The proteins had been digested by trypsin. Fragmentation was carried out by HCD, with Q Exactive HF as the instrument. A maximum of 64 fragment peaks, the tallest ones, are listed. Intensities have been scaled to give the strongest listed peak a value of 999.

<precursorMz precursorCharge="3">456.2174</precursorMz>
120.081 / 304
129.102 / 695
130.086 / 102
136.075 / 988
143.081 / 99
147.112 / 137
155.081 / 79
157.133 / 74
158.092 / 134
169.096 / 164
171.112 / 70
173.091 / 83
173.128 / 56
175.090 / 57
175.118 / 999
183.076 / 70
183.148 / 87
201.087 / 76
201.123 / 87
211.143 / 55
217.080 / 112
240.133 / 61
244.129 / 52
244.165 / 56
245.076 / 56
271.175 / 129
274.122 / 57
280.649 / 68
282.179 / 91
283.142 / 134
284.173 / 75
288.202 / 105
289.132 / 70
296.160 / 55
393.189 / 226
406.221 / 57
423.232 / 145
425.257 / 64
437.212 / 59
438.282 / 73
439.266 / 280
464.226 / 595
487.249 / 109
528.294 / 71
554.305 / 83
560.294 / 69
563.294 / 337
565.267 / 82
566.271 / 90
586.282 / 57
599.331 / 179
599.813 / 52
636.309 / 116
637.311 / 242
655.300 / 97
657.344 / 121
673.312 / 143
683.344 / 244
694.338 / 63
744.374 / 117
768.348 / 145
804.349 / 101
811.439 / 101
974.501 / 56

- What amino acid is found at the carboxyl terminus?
  R (arginine).

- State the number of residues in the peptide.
  It contains 12 residues.

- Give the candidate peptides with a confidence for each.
  KQAEESMVASMR
ID confidence: high

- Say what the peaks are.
  b2-H2O++ 120.081, y1-NH3 158.092, y1 175.118, b2-NH3 240.133, y2-NH3 289.132, y3 393.189, y4 464.226, y5 563.294, b5 586.282, b6-H2O 655.300, b6 673.312, y6 694.338, b7 804.349

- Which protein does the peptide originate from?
  ADP-ribosylation factor GTPase-activating protein 2 (Arfgap2, Q99K28), residues 263 to 274.

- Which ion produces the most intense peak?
  m/z 175.118 is labelled y1, which refers to the last residue (R), charge 1+.

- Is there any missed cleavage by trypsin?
  The chain stayed uncut after K1, which makes 1.